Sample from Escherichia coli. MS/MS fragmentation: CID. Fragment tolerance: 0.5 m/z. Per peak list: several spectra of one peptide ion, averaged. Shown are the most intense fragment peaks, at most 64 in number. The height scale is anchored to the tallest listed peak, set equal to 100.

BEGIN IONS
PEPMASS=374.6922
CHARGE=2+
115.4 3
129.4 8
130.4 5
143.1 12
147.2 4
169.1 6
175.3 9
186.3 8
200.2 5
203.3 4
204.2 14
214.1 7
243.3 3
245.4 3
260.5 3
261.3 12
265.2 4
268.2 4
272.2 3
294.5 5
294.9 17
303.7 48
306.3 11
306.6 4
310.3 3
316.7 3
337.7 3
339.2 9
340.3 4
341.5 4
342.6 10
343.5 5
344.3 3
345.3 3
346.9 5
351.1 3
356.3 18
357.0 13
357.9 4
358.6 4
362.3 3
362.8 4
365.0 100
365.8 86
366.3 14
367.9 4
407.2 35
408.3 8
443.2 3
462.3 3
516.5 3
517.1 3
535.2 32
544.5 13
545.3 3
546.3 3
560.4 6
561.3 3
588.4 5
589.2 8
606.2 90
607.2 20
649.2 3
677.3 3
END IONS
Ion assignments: 143.1 b(2); 175.3 y(1); 214.1 b(3); 294.9 y(5)-H2O++; 303.7 y(5)++; 306.3 y(2); 339.2 y(6)++; 407.2 y(3); 408.3 y(3) isotope; 443.2 b(5); 535.2 y(4); 589.2 y(5)-NH3; 606.2 y(5); 607.2 y(5) isotope; 677.3 y(6)
Interpretation: AAAQTMR (confident, 99%)
Elemental formula: C29H53N11O10S | Calculated mass: 747.3698 Da | Explained intensity: 42% | Protein's organism: Escherichia coli | Residues whose order the peaks leave open: none